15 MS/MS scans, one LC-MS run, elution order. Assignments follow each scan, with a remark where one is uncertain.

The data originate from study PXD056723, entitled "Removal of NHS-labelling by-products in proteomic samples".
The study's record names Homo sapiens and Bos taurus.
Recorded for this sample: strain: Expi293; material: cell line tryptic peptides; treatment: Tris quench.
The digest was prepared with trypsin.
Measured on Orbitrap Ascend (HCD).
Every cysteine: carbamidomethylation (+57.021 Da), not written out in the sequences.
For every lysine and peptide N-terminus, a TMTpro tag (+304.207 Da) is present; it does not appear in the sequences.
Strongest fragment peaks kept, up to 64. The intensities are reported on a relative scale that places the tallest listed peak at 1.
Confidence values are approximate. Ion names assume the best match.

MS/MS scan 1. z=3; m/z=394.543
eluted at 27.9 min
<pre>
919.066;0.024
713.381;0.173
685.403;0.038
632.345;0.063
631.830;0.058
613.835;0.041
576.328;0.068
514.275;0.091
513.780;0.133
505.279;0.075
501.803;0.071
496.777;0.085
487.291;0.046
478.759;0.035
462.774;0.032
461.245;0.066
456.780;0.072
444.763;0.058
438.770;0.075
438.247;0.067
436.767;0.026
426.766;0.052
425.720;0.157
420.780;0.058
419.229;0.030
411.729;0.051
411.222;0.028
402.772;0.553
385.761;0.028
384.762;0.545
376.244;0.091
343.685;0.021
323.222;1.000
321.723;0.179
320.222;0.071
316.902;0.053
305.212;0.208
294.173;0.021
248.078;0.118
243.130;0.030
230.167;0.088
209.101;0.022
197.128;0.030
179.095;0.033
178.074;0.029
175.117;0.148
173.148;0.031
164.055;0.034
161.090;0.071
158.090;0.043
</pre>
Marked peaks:
376.244: b1 +A
505.279: b2 +E
576.328: b3 +A
713.381: b4 +H
425.720: b5²⁺ +H
461.245: b6²⁺ +A
243.130: y2-H2O
487.291: b2-H2O
305.212: tag ion
First choice: AEAHHAEL
Conf.: likely

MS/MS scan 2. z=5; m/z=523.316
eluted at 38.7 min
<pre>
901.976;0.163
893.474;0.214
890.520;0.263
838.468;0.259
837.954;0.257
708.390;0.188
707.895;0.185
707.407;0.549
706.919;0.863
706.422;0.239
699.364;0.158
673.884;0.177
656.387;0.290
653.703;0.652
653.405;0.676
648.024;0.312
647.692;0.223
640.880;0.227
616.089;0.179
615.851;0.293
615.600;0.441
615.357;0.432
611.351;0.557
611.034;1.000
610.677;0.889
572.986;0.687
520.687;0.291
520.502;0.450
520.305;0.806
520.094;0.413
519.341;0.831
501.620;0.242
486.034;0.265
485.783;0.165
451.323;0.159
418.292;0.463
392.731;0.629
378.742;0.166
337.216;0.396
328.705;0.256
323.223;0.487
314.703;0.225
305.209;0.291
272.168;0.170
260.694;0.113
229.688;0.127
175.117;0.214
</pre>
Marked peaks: none
First choice: unassigned

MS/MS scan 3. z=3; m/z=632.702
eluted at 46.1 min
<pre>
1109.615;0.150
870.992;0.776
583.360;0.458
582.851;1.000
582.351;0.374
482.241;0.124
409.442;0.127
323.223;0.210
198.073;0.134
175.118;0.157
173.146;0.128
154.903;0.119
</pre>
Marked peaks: none
First choice: no reliable match

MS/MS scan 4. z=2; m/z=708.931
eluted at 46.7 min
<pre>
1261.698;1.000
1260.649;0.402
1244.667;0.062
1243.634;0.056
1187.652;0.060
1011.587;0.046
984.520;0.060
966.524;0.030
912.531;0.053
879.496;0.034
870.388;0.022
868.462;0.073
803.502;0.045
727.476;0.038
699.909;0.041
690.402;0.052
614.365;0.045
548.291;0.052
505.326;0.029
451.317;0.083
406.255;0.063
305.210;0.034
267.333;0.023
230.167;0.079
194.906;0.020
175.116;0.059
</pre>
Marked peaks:
451.317: y1 +K
727.476: y3 +LY
912.531: y5 +GQ
1011.587: y6 +V
406.255: b1 +T
505.326: b2 +V
690.402: b4 +GQ
803.502: b5 +L
305.210: tag ion
First choice: TVGQLYK
Conf.: possible

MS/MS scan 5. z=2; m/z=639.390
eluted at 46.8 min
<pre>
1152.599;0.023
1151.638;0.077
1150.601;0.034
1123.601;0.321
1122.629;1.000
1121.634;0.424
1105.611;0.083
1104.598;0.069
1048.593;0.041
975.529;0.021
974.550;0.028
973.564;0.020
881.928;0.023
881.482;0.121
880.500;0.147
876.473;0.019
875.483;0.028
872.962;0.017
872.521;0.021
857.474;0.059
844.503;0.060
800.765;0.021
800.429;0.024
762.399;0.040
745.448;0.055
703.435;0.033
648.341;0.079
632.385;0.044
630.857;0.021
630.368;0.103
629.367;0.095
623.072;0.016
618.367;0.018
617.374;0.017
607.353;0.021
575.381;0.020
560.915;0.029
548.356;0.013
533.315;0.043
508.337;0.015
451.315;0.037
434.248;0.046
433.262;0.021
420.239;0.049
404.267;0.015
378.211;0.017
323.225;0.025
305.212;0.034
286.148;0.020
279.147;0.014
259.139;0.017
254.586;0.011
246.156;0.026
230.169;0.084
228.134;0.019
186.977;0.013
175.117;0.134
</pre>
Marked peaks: none
First choice: no peptide assigned

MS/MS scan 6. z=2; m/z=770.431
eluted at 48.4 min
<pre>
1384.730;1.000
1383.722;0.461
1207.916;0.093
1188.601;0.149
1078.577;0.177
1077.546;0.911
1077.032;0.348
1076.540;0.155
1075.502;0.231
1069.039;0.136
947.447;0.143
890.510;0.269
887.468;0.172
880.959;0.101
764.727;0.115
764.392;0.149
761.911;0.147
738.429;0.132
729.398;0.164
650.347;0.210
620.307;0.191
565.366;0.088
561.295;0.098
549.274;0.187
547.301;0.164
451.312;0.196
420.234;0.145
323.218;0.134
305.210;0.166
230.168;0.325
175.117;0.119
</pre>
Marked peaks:
451.312: y1 +K
890.510: y5
420.234: b1 +D
761.911: p-NH3²⁺
305.210: tag ion
First choice: DVMPEVNK
Conf.: likely

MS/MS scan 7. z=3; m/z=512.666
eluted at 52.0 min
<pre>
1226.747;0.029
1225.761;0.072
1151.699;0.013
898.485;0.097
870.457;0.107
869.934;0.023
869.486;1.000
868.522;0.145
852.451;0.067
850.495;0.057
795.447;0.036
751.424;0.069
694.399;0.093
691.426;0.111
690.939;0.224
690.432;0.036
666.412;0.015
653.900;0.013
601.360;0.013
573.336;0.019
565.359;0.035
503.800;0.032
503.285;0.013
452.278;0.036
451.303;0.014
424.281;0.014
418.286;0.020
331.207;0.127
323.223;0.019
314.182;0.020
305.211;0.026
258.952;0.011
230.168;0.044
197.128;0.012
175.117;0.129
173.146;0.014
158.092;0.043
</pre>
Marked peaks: none
First choice: unidentified

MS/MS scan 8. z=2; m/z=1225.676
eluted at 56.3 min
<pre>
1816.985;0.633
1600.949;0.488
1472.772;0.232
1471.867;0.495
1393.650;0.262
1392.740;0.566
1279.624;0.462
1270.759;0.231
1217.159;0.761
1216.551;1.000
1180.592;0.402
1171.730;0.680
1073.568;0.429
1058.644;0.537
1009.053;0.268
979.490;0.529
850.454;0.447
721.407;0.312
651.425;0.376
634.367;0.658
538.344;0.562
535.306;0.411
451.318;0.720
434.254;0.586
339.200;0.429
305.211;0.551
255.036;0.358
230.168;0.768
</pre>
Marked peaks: none
First choice: none found

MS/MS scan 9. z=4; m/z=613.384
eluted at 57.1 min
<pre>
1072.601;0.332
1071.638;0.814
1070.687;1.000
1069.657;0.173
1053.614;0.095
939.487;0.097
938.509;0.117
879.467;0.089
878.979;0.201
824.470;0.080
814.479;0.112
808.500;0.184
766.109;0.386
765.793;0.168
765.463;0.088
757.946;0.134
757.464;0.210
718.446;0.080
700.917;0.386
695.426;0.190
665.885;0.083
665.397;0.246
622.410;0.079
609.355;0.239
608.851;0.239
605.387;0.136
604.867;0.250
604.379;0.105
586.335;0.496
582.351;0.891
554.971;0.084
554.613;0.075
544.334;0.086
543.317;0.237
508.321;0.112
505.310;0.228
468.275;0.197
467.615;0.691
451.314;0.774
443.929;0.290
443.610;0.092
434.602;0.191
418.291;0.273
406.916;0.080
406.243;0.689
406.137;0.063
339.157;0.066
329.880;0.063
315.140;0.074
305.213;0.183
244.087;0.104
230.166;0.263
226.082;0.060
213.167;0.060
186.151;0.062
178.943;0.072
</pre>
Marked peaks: none
First choice: no reliable match

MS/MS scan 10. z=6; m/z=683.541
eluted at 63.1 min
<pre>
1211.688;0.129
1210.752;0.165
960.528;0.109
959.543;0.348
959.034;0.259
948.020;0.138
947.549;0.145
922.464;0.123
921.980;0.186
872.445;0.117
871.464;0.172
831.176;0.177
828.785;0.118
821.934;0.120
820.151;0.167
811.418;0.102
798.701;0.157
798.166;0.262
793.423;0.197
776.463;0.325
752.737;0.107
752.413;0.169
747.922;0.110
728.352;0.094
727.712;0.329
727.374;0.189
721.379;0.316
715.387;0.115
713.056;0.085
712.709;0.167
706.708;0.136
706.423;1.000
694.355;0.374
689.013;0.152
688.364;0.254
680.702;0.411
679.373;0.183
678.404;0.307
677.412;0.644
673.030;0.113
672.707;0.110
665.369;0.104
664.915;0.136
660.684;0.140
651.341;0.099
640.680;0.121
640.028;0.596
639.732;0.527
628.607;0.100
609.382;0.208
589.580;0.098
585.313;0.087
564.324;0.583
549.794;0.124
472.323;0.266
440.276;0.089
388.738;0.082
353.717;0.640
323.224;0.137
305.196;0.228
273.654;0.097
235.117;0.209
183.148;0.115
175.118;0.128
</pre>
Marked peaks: none
First choice: no reliable match

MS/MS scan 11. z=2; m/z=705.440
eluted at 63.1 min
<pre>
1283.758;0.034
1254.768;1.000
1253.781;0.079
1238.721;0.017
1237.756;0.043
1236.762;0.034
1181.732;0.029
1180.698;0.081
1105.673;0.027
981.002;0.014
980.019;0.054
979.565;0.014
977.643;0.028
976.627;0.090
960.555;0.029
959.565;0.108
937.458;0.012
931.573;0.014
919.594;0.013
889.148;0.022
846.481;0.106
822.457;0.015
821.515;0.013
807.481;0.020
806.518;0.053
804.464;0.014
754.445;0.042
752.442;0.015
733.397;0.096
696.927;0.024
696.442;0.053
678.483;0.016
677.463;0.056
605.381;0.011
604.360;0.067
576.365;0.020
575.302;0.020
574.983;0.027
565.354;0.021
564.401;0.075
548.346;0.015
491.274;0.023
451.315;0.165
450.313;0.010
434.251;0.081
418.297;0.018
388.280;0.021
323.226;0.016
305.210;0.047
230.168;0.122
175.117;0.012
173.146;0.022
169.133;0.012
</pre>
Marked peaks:
451.315: y1 +K
564.401: y2 +L
806.518: y4 +EL
976.627: y6 +GL
434.251: b1 +E
491.274: b2 +G
604.360: b3 +L
733.397: b4 +E
846.481: b5 +L
959.565: b6 +L
576.365: a3
931.573: a6
696.927: p-NH3²⁺
305.210: tag ion
First choice: EGLELLK
Conf.: likely

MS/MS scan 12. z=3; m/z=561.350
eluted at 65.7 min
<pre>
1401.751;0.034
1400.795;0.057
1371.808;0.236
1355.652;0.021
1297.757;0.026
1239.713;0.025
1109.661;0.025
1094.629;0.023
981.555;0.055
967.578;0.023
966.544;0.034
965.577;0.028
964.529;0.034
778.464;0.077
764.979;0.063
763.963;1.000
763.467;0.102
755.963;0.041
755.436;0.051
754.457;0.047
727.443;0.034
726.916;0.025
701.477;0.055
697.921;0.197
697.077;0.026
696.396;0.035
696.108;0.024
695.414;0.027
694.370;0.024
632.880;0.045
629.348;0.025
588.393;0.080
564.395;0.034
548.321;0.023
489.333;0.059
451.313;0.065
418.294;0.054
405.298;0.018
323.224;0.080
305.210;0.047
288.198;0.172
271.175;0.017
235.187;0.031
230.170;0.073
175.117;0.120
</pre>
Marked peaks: none
First choice: no confident match

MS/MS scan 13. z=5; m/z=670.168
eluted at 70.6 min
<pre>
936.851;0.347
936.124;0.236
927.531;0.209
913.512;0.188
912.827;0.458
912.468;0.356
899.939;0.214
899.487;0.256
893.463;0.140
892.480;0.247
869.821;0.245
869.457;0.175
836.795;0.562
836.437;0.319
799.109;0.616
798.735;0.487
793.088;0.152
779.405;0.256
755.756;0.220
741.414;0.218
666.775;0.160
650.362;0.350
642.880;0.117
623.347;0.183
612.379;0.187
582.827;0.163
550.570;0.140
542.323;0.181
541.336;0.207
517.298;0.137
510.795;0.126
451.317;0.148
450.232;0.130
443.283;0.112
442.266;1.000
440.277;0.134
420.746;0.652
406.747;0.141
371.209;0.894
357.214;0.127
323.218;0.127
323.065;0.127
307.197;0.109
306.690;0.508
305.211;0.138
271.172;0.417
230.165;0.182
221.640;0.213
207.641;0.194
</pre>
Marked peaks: none
First choice: no reliable match

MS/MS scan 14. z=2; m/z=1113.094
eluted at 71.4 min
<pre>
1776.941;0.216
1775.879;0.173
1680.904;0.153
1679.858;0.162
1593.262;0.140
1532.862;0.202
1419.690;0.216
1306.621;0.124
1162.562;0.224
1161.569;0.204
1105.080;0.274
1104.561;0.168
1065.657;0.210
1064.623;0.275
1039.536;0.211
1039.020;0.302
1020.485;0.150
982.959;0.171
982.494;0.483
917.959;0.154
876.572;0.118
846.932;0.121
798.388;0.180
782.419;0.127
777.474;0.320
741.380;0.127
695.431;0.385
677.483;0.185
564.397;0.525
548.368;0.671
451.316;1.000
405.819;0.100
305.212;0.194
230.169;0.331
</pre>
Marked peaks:
451.316: y1 +K
564.397: y2 +I
677.483: y3 +L
1064.623: y7
798.388: b5
1161.569: b8 +TYV
305.212: tag ion
First choice: GGTYDTYVGSGWLIK
Conf.: probable
Molecular formula: C91[13C]14H159N19[15N]4O29
Explained intensity: 30%

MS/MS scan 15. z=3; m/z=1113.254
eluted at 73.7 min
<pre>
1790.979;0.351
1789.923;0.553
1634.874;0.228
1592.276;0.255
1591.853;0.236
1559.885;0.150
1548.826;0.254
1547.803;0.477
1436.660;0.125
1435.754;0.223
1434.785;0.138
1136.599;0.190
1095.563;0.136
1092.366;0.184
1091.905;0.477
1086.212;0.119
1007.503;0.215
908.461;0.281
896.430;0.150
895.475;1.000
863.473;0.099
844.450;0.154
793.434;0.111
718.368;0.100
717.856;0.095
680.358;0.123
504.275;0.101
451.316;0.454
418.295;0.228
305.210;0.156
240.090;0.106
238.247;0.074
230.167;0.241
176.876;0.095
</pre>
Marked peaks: none
First choice: unknown